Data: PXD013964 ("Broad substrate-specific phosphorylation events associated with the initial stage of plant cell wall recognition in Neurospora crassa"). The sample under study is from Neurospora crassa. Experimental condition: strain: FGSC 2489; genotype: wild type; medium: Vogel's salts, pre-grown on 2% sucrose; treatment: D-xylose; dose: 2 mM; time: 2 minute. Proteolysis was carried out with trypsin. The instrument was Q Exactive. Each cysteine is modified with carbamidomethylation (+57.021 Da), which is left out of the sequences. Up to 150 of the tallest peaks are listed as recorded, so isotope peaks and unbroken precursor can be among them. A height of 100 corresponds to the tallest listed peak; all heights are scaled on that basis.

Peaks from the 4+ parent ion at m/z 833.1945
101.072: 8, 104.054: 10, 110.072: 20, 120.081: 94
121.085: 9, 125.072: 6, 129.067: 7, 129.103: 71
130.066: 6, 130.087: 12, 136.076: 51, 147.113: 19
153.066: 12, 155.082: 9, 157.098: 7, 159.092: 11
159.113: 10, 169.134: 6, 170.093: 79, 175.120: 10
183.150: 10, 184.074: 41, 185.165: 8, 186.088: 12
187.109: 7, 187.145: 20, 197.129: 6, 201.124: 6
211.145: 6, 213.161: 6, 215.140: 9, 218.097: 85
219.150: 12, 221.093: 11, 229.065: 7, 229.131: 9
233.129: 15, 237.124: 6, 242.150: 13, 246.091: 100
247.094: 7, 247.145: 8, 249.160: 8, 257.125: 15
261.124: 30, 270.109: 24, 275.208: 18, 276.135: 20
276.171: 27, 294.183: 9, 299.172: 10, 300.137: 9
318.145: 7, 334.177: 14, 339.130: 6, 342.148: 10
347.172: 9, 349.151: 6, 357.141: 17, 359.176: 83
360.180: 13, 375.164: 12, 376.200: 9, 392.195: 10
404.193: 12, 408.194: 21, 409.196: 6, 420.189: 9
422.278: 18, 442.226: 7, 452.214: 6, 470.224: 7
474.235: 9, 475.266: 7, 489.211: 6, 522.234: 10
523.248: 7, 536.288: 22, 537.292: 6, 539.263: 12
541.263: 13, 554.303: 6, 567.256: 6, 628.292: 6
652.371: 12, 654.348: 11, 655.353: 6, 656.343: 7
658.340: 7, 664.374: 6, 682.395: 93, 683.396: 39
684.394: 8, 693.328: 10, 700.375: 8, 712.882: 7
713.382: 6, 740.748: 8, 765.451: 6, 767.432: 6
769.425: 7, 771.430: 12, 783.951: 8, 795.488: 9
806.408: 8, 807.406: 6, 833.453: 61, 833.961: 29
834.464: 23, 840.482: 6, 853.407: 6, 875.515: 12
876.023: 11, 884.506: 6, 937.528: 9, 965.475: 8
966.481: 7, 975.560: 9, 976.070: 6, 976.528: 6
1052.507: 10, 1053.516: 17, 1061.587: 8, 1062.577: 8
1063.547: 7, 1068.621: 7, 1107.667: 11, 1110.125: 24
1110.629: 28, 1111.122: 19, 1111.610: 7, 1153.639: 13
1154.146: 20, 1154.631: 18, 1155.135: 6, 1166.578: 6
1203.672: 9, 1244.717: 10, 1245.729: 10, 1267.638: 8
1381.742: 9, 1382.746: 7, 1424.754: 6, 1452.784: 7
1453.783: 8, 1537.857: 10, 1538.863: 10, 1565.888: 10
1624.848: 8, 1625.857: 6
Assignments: 147.113: y1+ | 275.208: y2+ | 422.278: y3+ | 682.395: y5+ | 795.488: y6+ | 1107.667: y9+ | 1244.717: y10+ | 1565.888: y13+ | 875.515: y15++ | 975.560: y17++ | 1061.587: y19++ | 1110.125: y20++ | 1153.639: y21++ | 769.425: y21+++ | 246.091: b2+ | 359.176: b3+ | 522.234: b4+ | 129.103: y1-H2O+ | 130.087: y1-NH3+ | 229.065: b2-NH3+ | 342.148: b3-NH3+ | 218.097: a2+ | 129.067: internal GA | 155.082: internal PG | 159.113: internal VS-CO | 183.150: internal IP-CO | 186.088: internal GAG | 187.109: internal VS | 201.124: internal SL | 211.145: internal IP | 219.150: internal FV-CO | 221.093: internal YG | 233.129: internal PY-CO | 242.150: internal QL | 247.145: internal FV | 257.125: internal GAGA | 261.124: internal PY | 270.109: internal PGD | 276.135: internal GAF | 276.171: internal FK | 334.177: internal IYG | 347.172: internal AGAF | 349.151: internal YGAG | 357.141: internal SPGD | 408.194: internal MIY | 470.224: internal PGDSL | 536.288: internal PYFK | 541.263: internal PGDSLA | 101.072: imm Q | 104.054: imm M | 110.072: imm H | 120.081: imm F | 136.076: imm Y | 121.085: imm F M+1 | 247.094: b2+ M+1 | 360.180: b3+ M+1 | 409.196: internal MIY M+1 | 537.292: internal PYFK M+1 | 683.396: y5+ M+1 | 684.394: y5+ M+2 | 876.023: y15++ M+1 | 976.070: y17++ M+1 | 1110.629: y20++ M+1 | 1111.122: y20++ M+2 | 1154.146: y21++ M+1 | 1245.729: y10+ M+1
Likeliest peptide: NMIYGAGAFVSPGDSLAIIAHHAQLIPYFKK
Conf.: 99%
Cleavages seen: 16 of 30 | From protein: Phosphoglucomutase (NCU10058, Q7SCJ9) | Residues: 285-315 | Residues whose order the peaks leave open: N1-M2, G5-V10, G13-D14, S15-L16, A17-I18, I19-H21, A23-L25, P27-Y28